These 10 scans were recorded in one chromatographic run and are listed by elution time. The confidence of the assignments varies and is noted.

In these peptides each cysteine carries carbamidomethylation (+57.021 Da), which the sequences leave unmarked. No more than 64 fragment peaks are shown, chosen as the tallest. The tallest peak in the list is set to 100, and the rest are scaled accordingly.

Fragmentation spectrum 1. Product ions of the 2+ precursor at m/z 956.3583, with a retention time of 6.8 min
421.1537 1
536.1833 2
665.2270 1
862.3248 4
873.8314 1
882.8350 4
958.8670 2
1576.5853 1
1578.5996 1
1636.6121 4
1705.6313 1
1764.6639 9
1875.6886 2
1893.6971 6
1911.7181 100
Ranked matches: {"TSSPEEERDSEEDSGEE": "high, 90%"}
Precursor mass error: -6.1 ppm
Share of listed intensity explained: 92%
Cleavages seen: 7 of 16
Protein: Uncharacterized protein (Amuc_1129, B2UR70)
Order not shown by the fragments: T1-S2, P4-E11, G15-E16
Assignments: y4 421.1537; y5 536.1833; y6 665.2270; y14 1636.6121; y15^2 862.3248; b14 1578.5996; b16 1764.6639; b16^2 882.8350; y15-H2O 1705.6313; b16-H2O^2 873.8314; precursor 1911.7181

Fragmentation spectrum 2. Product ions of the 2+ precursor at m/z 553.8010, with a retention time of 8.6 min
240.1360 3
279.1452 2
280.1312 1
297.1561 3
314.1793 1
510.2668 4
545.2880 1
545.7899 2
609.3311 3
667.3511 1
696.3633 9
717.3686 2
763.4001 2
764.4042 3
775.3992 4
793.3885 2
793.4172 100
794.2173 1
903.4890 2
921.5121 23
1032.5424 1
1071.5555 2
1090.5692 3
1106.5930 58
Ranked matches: {"QGKSAEAFLR": "low, 60%"}
Assignments: y7 793.4172; y8 921.5121; b3 314.1793; y7-H2O 775.3992; y8-H2O 903.4890; b3-NH3 297.1561; precursor-NH3^2 545.2880; precursor 1106.5930

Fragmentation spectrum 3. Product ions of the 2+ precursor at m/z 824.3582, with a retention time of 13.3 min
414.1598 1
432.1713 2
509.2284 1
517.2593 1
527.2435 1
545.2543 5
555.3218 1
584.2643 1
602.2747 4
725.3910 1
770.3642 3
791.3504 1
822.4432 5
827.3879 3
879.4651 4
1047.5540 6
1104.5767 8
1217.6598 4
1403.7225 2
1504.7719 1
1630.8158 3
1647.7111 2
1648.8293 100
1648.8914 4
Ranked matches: {"SSYDQYIADEETAR": "low, 60%"}
Assignments: y7 791.3504; precursor 1647.7111

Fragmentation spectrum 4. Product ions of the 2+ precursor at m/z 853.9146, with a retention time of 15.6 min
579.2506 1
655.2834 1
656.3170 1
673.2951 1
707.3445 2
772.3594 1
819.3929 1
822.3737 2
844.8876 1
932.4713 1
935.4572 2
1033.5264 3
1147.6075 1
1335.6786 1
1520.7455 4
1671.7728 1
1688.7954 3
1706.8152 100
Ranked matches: {"GEGQGMLVLDKDMSAR": "high, 90%"}
Precursor mass error: +1.1 ppm
Share of listed intensity explained: 90%
Cleavages seen: 8 of 15
Protein: Ferritin (Amuc_1703, B2UM77)
Order not shown by the fragments: G1-E2, G3-Q4, G5-M6, D12-R16
Assignments: y5 579.2506; y6 707.3445; y7 822.3737; y8 935.4572; y10 1147.6075; y12 1335.6786; y14 1520.7455; b7 673.2951; b8 772.3594; b7-H2O 655.2834; precursor 1706.8152

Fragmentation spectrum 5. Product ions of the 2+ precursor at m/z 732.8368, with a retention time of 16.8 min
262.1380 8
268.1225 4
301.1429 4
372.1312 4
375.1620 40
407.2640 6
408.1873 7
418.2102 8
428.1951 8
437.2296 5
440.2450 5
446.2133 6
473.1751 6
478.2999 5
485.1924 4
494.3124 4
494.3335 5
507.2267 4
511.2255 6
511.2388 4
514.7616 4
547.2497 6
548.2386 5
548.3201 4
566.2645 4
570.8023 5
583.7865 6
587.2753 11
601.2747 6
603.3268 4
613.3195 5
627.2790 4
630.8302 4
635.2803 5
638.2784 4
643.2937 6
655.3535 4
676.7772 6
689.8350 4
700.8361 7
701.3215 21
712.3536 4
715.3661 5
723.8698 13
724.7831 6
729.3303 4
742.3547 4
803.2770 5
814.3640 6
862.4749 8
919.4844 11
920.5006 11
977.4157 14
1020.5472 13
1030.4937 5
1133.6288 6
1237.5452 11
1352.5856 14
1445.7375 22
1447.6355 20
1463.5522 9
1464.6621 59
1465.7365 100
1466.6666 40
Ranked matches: {"INM[Oxidation]IM[Oxidation]QTCFFK": "high, 90%"}
Precursor mass error: -1.4 ppm
Share of listed intensity explained: 16%
Cleavages seen: 4 of 10
Protein: Pyruvate flavodoxin/ferredoxin oxidoreductase domain protein (Amuc_0799, B2UQ98)
Order not shown by the fragments: I1-N2, M3-I4, Q6-T7, C8-K11
Assignments: y4 601.2747; y7 977.4157; y9 1237.5452; b5 635.2803; precursor-CH4SO^2 700.8361; precursor 1464.6621

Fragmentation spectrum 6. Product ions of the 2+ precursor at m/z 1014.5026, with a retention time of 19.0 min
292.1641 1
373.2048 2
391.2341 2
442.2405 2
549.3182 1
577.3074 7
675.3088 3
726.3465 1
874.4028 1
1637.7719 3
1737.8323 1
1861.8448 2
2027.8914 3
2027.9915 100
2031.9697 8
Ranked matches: {"YKVWPSFDEITTSTPEK": "high, 90%"}
Precursor mass error: +0.9 ppm
Share of listed intensity explained: 85%
Cleavages seen: 4 of 16
Protein: Large ribosomal subunit protein uL2 (rplB, B2UMT7)
Order not shown by the fragments: Y1-K2, P5-T14, P15-K17
Assignments: y3 373.2048; y13^2 726.3465; y14 1637.7719; b2 292.1641; b3 391.2341; b4 577.3074; a4 549.3182; precursor 2027.9915

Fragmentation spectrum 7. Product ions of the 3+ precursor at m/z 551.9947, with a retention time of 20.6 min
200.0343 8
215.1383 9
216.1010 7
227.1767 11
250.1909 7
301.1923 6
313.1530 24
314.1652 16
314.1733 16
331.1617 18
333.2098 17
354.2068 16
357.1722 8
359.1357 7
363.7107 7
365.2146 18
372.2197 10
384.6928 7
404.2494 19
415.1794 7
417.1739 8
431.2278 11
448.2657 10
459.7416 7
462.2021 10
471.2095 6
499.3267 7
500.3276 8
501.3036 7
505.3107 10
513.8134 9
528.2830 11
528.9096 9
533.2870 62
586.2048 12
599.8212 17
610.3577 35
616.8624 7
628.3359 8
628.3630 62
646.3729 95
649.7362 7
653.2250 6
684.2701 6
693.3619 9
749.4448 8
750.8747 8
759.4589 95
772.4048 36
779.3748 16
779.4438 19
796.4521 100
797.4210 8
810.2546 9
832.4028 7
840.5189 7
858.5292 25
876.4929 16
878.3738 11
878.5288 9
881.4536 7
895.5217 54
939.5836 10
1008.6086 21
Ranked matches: {"KLVEGTPAVILEAVSK": "high, 90%"}
Precursor mass error: -5.4 ppm
Share of listed intensity explained: 56%
Cleavages seen: 7 of 15
Protein: Large ribosomal subunit protein bL12 (rplL, B2UQY3)
Order not shown by the fragments: K1-T6, P7-A8, V14-K16
Assignments: y3 333.2098; y4 404.2494; y5 533.2870; y6 646.3729; y7 759.4589; y8 858.5292; y10^2 513.8134; b6 628.3630; b8 796.4521; b9 895.5217; b9^2 448.2657; b10 1008.6086; y8-H2O 840.5189; b6-H2O 610.3577; b7-H2O^2 354.2068; b12-H2O^2 616.8624; int IL 227.1767

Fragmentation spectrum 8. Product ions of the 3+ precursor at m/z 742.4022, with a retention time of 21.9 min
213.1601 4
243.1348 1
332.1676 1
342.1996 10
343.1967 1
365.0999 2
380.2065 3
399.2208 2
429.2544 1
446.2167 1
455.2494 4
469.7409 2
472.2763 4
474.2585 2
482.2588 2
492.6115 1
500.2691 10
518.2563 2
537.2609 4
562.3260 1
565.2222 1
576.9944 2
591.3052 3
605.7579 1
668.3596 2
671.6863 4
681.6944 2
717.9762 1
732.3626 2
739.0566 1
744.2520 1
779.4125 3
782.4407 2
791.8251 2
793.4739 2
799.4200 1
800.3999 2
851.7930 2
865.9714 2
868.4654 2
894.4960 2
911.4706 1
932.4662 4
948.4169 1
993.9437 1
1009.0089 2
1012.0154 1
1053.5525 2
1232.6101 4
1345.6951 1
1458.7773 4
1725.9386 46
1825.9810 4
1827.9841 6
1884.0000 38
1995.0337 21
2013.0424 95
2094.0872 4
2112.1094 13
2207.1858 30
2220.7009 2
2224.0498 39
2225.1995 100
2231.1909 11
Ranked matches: {"LVEGTPAVILEAVSKDEANAAK": "high, 90%"}
Precursor mass error: -4.6 ppm
Share of listed intensity explained: 70%
Cleavages seen: 10 of 21
Protein: Large ribosomal subunit protein bL12 (rplL, B2UQY3)
Order not shown by the fragments: P6-A7, E11-E17, A18-K22
Assignments: y5 474.2585; y12 1232.6101; y13 1345.6951; y14 1458.7773; y15^2 779.4125; y17 1725.9386; y19 1884.0000; y20 2013.0424; y20^3 671.6863; y21 2112.1094; b2 213.1601; b3 342.1996; b4 399.2208; b5 500.2691; b7 668.3596; y20-H2O 1995.0337; y21-H2O 2094.0872; b5-H2O 482.2588; a5 472.2763; precursor 2225.1995; int LE 243.1348

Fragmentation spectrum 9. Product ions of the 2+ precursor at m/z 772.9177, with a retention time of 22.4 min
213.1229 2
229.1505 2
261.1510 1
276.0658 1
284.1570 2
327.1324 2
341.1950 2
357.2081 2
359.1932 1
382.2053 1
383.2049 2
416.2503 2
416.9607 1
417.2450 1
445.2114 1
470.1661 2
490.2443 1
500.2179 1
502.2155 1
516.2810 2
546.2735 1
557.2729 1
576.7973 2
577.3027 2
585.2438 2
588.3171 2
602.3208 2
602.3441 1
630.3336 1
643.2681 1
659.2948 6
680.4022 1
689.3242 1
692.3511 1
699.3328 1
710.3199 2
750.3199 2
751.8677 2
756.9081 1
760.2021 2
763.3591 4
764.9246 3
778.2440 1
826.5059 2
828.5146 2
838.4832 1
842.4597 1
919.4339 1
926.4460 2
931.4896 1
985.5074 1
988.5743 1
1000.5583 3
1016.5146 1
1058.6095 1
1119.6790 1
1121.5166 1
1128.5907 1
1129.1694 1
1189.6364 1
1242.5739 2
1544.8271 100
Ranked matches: {"KLDGMDILELVGNK": "high, 90%"}
Precursor mass error: -4.6 ppm
Share of listed intensity explained: 56%
Cleavages seen: 4 of 13
Protein: Sulfatase (Amuc_1182, B2URC2)
Order not shown by the fragments: K1-D3, G4-M5, D6-L10, V11-G12, N13-K14
Assignments: y2 261.1510; y4 417.2450; y9 1000.5583; b3 357.2081; b10 1128.5907; b6-NH3 643.2681; precursor 1544.8271

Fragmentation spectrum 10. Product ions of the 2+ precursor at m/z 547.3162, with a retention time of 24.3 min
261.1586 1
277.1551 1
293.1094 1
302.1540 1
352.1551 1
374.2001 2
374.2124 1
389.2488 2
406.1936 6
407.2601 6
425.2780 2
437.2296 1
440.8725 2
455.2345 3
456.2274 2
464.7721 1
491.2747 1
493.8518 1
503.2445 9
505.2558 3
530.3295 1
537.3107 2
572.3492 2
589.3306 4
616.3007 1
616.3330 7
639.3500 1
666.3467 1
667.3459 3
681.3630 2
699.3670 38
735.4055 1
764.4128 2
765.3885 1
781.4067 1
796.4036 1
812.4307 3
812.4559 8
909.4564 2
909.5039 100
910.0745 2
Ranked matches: {"AIPLYELFK": "very high, 99%"}
Precursor mass error: -3.7 ppm
Share of listed intensity explained: 70%
Cleavages seen: 4 of 8
Protein: D-aminoacyl-tRNA deacylase (dtd, B2UQS5)
Order not shown by the fragments: A1-I2, Y5-E6, L7-K9
Assignments: y3 407.2601; y5 699.3670; y6 812.4559; y7 909.5039; y2-NH3 277.1551; y5-H2O 681.3630; int LF 261.1586; int PLYEL 616.3330

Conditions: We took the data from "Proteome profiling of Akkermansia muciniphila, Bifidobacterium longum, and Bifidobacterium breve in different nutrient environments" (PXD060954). This one is from Akkermansia muciniphila ATCC BAA-835. Conditions of this sample: strain: ATCC BAA-835; treatment: monoculture; medium: BHI base medium; material: cell pellet; time: 24 h. Digestion: trypsin. Acquisition was done on timsTOF Pro.